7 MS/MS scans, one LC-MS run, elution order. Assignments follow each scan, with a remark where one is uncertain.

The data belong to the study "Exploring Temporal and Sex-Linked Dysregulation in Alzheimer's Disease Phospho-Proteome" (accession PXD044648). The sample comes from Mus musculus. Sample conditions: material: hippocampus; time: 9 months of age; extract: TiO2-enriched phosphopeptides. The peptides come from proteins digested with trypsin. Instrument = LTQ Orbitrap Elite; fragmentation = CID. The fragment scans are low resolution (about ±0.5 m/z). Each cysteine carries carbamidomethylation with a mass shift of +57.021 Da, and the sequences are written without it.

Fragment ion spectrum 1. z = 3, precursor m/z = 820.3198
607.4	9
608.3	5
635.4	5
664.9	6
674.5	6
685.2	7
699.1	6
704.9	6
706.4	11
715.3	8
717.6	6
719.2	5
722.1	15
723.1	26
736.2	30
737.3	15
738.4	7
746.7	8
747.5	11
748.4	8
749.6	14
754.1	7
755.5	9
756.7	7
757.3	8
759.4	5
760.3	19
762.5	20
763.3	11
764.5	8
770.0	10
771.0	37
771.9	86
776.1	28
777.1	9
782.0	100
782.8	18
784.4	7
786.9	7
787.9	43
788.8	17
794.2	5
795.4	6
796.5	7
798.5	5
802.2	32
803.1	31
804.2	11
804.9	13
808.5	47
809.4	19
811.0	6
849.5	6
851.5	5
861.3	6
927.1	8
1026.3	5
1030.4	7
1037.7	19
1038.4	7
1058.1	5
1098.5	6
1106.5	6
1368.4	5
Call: NDGVKES[Phospho]SESTNTT[Phospho]IEDEDTK 25%; NDGVKESS[Phospho]ESTNTT[Phospho]IEDEDTK 10%; NDGVKES[Phospho]SES[Phospho]TNTTIEDEDTK 10%; NDGVKES[Phospho]SESTNT[Phospho]TIEDEDTK 10%
The doubt is over which residue is modified.
Fragment annotation (best match):
607.4	9	y5
608.3	5	y5+i
635.4	5	unassigned
664.9	6	unassigned
674.5	6	unassigned
685.2	7	unassigned
699.1	6	unassigned
704.9	6	unassigned
706.4	11	b13-H2O^2
715.3	8	b13^2
717.6	6	unassigned
719.2	5	unassigned
722.1	15	unassigned
723.1	26	unassigned
736.2	30	y6
737.3	15	y6+i
738.4	7	unassigned
746.7	8	unassigned
747.5	11	unassigned
748.4	8	unassigned
749.6	14	unassigned
754.1	7	unassigned
755.5	9	unassigned
756.7	7	unassigned
757.3	8	unassigned
759.4	5	unassigned
760.3	19	unassigned
762.5	20	unassigned
763.3	11	unassigned
764.5	8	unassigned
770.0	10	unassigned
771.0	37	unassigned
771.9	86	unassigned
776.1	28	unassigned
777.1	9	unassigned
782.0	100	y13^2
782.8	18	unassigned
784.4	7	unassigned
786.9	7	unassigned
787.9	43	precursor-H3PO4^3
788.8	17	unassigned
794.2	5	unassigned
795.4	6	unassigned
796.5	7	unassigned
798.5	5	unassigned
802.2	32	unassigned
803.1	31	unassigned
804.2	11	unassigned
804.9	13	unassigned
808.5	47	unassigned
809.4	19	unassigned
811.0	6	unassigned
849.5	6	y7
851.5	5	unassigned
861.3	6	unassigned
927.1	8	b16^2
1026.3	5	b9
1030.4	7	y8
1037.7	19	y17^2
1038.4	7	unassigned
1058.1	5	unassigned
1098.5	6	unassigned
1106.5	6	unassigned
1368.4	5	unassigned

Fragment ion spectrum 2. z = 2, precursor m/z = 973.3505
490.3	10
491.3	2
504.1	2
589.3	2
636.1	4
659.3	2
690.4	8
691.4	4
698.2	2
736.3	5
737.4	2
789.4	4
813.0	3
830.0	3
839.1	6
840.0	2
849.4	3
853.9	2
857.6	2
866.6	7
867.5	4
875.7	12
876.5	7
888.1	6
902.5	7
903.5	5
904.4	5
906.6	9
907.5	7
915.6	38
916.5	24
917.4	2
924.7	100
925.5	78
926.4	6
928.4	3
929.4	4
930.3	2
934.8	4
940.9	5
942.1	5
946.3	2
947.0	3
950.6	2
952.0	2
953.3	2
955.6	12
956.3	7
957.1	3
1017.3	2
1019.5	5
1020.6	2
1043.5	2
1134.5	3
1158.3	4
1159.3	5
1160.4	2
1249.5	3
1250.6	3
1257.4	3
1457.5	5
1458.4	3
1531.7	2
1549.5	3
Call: KTS[Phospho]FDENDS[Phospho]EELEDK 60%; KT[Phospho]SFDENDS[Phospho]EELEDK 40%
The doubt is over which residue is modified.
Fragment annotation (best match):
490.3	10	unassigned
491.3	2	unassigned
504.1	2	y4
589.3	2	unassigned
636.1	4	unassigned
659.3	2	b5
690.4	8	b6-H3PO4
691.4	4	b6-H3PO4+i
698.2	2	unassigned
736.3	5	unassigned
737.4	2	unassigned
789.4	4	unassigned
813.0	3	unassigned
830.0	3	unassigned
839.1	6	unassigned
840.0	2	unassigned
849.4	3	unassigned
853.9	2	unassigned
857.6	2	unassigned
866.6	7	unassigned
867.5	4	unassigned
875.7	12	unassigned
876.5	7	unassigned
888.1	6	unassigned
902.5	7	unassigned
903.5	5	unassigned
904.4	5	unassigned
906.6	9	unassigned
907.5	7	unassigned
915.6	38	unassigned
916.5	24	unassigned
917.4	2	unassigned
924.7	100	precursor-H3PO4^2
925.5	78	unassigned
926.4	6	unassigned
928.4	3	unassigned
929.4	4	y7
930.3	2	y7+i
934.8	4	unassigned
940.9	5	unassigned
942.1	5	unassigned
946.3	2	y8-H3PO4
947.0	3	unassigned
950.6	2	unassigned
952.0	2	unassigned
953.3	2	unassigned
955.6	12	unassigned
956.3	7	unassigned
957.1	3	unassigned
1017.3	2	b8
1019.5	5	unassigned
1020.6	2	unassigned
1043.5	2	unassigned
1134.5	3	unassigned
1158.3	4	y9
1159.3	5	unassigned
1160.4	2	unassigned
1249.5	3	unassigned
1250.6	3	unassigned
1257.4	3	unassigned
1457.5	5	b12-H3PO4
1458.4	3	b12-H3PO4+i
1531.7	2	y12-H2O
1549.5	3	y12

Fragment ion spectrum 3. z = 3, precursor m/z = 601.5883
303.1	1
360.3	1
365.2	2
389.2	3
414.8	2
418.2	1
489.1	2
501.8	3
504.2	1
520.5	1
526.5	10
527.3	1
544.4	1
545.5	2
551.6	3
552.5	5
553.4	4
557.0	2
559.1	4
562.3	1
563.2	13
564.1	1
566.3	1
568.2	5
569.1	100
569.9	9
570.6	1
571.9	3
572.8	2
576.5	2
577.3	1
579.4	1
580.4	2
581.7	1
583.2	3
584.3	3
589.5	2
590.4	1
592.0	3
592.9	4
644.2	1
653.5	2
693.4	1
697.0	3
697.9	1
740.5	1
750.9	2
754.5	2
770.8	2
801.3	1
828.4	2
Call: AGS[Phospho]DSFRPGEWDDRK 98%
Fragment annotation:
303.1	1	unassigned
360.3	1	unassigned
365.2	2	unassigned
389.2	3	unassigned
414.8	2	unassigned
418.2	1	unassigned
489.1	2	unassigned
501.8	3	y8^2
504.2	1	unassigned
520.5	1	unassigned
526.5	10	y13-H3PO4^3
527.3	1	unassigned
544.4	1	unassigned
545.5	2	unassigned
551.6	3	unassigned
552.5	5	unassigned
553.4	4	unassigned
557.0	2	unassigned
559.1	4	unassigned
562.3	1	unassigned
563.2	13	unassigned
564.1	1	unassigned
566.3	1	unassigned
568.2	5	unassigned
569.1	100	precursor-H3PO4^3
569.9	9	unassigned
570.6	1	unassigned
571.9	3	unassigned
572.8	2	unassigned
576.5	2	unassigned
577.3	1	unassigned
579.4	1	unassigned
580.4	2	unassigned
581.7	1	unassigned
583.2	3	unassigned
584.3	3	unassigned
589.5	2	unassigned
590.4	1	unassigned
592.0	3	unassigned
592.9	4	unassigned
644.2	1	unassigned
653.5	2	unassigned
693.4	1	unassigned
697.0	3	y11^2
697.9	1	unassigned
740.5	1	unassigned
750.9	2	unassigned
754.5	2	unassigned
770.8	2	unassigned
801.3	1	unassigned
828.4	2	unassigned

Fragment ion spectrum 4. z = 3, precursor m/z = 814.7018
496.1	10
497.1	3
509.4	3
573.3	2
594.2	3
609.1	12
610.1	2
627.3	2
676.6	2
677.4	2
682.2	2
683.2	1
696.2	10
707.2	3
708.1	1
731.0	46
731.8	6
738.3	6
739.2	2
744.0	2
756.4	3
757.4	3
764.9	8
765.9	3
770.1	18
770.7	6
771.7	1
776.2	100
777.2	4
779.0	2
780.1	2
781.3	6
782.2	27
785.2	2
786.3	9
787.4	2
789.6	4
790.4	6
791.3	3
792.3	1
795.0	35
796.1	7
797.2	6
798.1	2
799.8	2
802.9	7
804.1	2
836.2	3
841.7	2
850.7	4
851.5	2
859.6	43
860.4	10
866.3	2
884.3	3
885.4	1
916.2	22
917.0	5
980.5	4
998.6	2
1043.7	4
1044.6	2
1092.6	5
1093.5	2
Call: EEGS[Phospho]ELEQPFAQATSSVGPDRK 90%
Fragment annotation:
496.1	10	unassigned
497.1	3	unassigned
509.4	3	unassigned
573.3	2	unassigned
594.2	3	b5-H2O
609.1	12	y12^2
610.1	2	unassigned
627.3	2	unassigned
676.6	2	unassigned
677.4	2	unassigned
682.2	2	unassigned
683.2	1	unassigned
696.2	10	y20-H3PO4^3
707.2	3	b6-H2O
708.1	1	b6-H2O+i
731.0	46	y14^2
731.8	6	unassigned
738.3	6	unassigned
739.2	2	unassigned
744.0	2	unassigned
756.4	3	b7-H3PO4
757.4	3	unassigned
764.9	8	unassigned
765.9	3	unassigned
770.1	18	unassigned
770.7	6	unassigned
771.7	1	unassigned
776.2	100	unassigned
777.2	4	unassigned
779.0	2	unassigned
780.1	2	unassigned
781.3	6	unassigned
782.2	27	precursor-H3PO4^3
785.2	2	unassigned
786.3	9	y15-H2O^2 or y15-NH3^2
787.4	2	unassigned
789.6	4	unassigned
790.4	6	unassigned
791.3	3	unassigned
792.3	1	unassigned
795.0	35	y15^2
796.1	7	unassigned
797.2	6	unassigned
798.1	2	unassigned
799.8	2	unassigned
802.9	7	unassigned
804.1	2	unassigned
836.2	3	unassigned
841.7	2	unassigned
850.7	4	unassigned
851.5	2	unassigned
859.6	43	y16^2
860.4	10	unassigned
866.3	2	unassigned
884.3	3	b8-H3PO4
885.4	1	b8-H3PO4+i
916.2	22	y17^2
917.0	5	unassigned
980.5	4	y18^2
998.6	2	unassigned
1043.7	4	y20-H3PO4^2
1044.6	2	unassigned
1092.6	5	y20^2
1093.5	2	unassigned

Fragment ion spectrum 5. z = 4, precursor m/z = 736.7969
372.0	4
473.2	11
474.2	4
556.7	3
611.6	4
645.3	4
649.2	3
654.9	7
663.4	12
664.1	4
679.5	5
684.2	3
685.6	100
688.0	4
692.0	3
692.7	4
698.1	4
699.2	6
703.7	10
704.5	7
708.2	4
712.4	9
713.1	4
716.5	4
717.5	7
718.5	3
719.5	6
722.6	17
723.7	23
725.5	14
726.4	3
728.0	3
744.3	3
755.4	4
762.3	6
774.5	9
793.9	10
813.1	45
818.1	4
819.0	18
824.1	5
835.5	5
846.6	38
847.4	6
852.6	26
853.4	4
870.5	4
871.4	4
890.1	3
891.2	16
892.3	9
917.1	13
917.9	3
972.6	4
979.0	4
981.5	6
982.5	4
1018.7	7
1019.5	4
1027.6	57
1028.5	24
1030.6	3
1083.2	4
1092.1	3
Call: EFITGDVEPTDAESAWHS[Phospho]ENEEEDK 65%; EFITGDVEPTDAES[Phospho]AWHSENEEEDK 30%
The doubt is over which residue is modified.
Fragment annotation (best match):
372.0	4	unassigned
473.2	11	b4-H2O
474.2	4	b4-H2O+i
556.7	3	unassigned
611.6	4	unassigned
645.3	4	b6-H2O
649.2	3	y5
654.9	7	unassigned
663.4	12	b6
664.1	4	unassigned
679.5	5	unassigned
684.2	3	unassigned
685.6	100	y17^3
688.0	4	unassigned
692.0	3	unassigned
692.7	4	unassigned
698.1	4	unassigned
699.2	6	unassigned
703.7	10	unassigned
704.5	7	unassigned
708.2	4	unassigned
712.4	9	precursor-H3PO4^4
713.1	4	unassigned
716.5	4	unassigned
717.5	7	unassigned
718.5	3	unassigned
719.5	6	unassigned
722.6	17	unassigned
723.7	23	unassigned
725.5	14	unassigned
726.4	3	unassigned
728.0	3	unassigned
744.3	3	b7-H2O
755.4	4	unassigned
762.3	6	unassigned
774.5	9	unassigned
793.9	10	unassigned
813.1	45	unassigned
818.1	4	unassigned
819.0	18	y21^3
824.1	5	unassigned
835.5	5	y13^2
846.6	38	unassigned
847.4	6	unassigned
852.6	26	y22^3
853.4	4	unassigned
870.5	4	unassigned
871.4	4	unassigned
890.1	3	unassigned
891.2	16	b8
892.3	9	unassigned
917.1	13	unassigned
917.9	3	unassigned
972.6	4	unassigned
979.0	4	unassigned
981.5	6	unassigned
982.5	4	unassigned
1018.7	7	unassigned
1019.5	4	unassigned
1027.6	57	y17^2
1028.5	24	unassigned
1030.6	3	unassigned
1083.2	4	unassigned
1092.1	3	unassigned

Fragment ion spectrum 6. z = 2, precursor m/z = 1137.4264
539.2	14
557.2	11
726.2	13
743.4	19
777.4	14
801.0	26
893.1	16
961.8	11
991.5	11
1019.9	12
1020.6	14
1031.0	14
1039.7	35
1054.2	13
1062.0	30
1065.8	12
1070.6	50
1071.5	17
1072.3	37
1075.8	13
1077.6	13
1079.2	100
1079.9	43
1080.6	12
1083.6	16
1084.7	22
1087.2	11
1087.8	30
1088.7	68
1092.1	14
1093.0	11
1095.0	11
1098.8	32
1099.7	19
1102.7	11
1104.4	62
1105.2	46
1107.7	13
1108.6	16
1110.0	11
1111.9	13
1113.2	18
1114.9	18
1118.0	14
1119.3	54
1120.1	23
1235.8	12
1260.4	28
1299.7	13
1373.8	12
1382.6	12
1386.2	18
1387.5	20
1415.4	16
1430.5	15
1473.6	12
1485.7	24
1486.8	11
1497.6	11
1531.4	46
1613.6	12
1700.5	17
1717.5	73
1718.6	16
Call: DNLTLWTS[Phospho]DQQDDDGGEGNN 75%; DNLTLWT[Phospho]SDQQDDDGGEGNN 15%
The doubt is over which residue is modified.
Fragment annotation (best match):
539.2	14	b5-H2O
557.2	11	b5
726.2	13	b6-NH3
743.4	19	b6
777.4	14	y8
801.0	26	unassigned
893.1	16	unassigned
961.8	11	unassigned
991.5	11	unassigned
1019.9	12	unassigned
1020.6	14	unassigned
1031.0	14	unassigned
1039.7	35	unassigned
1054.2	13	unassigned
1062.0	30	unassigned
1065.8	12	unassigned
1070.6	50	unassigned
1071.5	17	unassigned
1072.3	37	unassigned
1075.8	13	unassigned
1077.6	13	unassigned
1079.2	100	unassigned
1079.9	43	unassigned
1080.6	12	unassigned
1083.6	16	unassigned
1084.7	22	unassigned
1087.2	11	unassigned
1087.8	30	unassigned
1088.7	68	precursor-H3PO4^2
1092.1	14	unassigned
1093.0	11	unassigned
1095.0	11	unassigned
1098.8	32	unassigned
1099.7	19	unassigned
1102.7	11	unassigned
1104.4	62	unassigned
1105.2	46	unassigned
1107.7	13	unassigned
1108.6	16	unassigned
1110.0	11	unassigned
1111.9	13	unassigned
1113.2	18	unassigned
1114.9	18	unassigned
1118.0	14	unassigned
1119.3	54	unassigned
1120.1	23	unassigned
1235.8	12	unassigned
1260.4	28	unassigned
1299.7	13	unassigned
1373.8	12	unassigned
1382.6	12	b11
1386.2	18	unassigned
1387.5	20	unassigned
1415.4	16	unassigned
1430.5	15	y13
1473.6	12	unassigned
1485.7	24	unassigned
1486.8	11	unassigned
1497.6	11	b12
1531.4	46	y14
1613.6	12	unassigned
1700.5	17	y15-NH3
1717.5	73	y15
1718.6	16	y15+i

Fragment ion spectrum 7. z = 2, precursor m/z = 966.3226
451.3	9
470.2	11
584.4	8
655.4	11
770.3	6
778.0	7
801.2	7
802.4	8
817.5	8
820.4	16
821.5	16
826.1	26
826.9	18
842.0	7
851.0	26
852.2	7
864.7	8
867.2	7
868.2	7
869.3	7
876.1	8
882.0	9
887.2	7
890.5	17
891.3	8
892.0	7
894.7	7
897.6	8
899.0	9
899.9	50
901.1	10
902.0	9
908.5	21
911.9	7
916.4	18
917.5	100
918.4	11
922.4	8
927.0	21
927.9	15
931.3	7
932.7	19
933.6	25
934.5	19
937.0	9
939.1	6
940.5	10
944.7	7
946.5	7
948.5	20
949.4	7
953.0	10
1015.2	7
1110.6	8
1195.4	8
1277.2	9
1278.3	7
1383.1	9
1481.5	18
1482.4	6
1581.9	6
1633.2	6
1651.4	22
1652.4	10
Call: EESEES[Phospho]EDDM[Oxidation]GFGLFD 55%; EES[Phospho]EESEDDM[Oxidation]GFGLFD 35%
The doubt is over which residue is modified.
Fragment annotation (best match):
451.3	9	y4
470.2	11	unassigned
584.4	8	unassigned
655.4	11	y6
770.3	6	unassigned
778.0	7	unassigned
801.2	7	unassigned
802.4	8	y7
817.5	8	unassigned
820.4	16	unassigned
821.5	16	unassigned
826.1	26	unassigned
826.9	18	unassigned
842.0	7	unassigned
851.0	26	unassigned
852.2	7	unassigned
864.7	8	unassigned
867.2	7	unassigned
868.2	7	unassigned
869.3	7	unassigned
876.1	8	unassigned
882.0	9	unassigned
887.2	7	unassigned
890.5	17	unassigned
891.3	8	unassigned
892.0	7	unassigned
894.7	7	unassigned
897.6	8	unassigned
899.0	9	unassigned
899.9	50	unassigned
901.1	10	unassigned
902.0	9	unassigned
908.5	21	unassigned
911.9	7	unassigned
916.4	18	unassigned
917.5	100	unassigned
918.4	11	unassigned
922.4	8	unassigned
927.0	21	unassigned
927.9	15	unassigned
931.3	7	unassigned
932.7	19	unassigned
933.6	25	unassigned
934.5	19	unassigned
937.0	9	unassigned
939.1	6	unassigned
940.5	10	unassigned
944.7	7	unassigned
946.5	7	unassigned
948.5	20	unassigned
949.4	7	unassigned
953.0	10	unassigned
1015.2	7	b8
1110.6	8	unassigned
1195.4	8	unassigned
1277.2	9	b10
1278.3	7	b10+i
1383.1	9	unassigned
1481.5	18	b12
1482.4	6	b12+i
1581.9	6	unassigned
1633.2	6	unassigned
1651.4	22	b14
1652.4	10	b14+i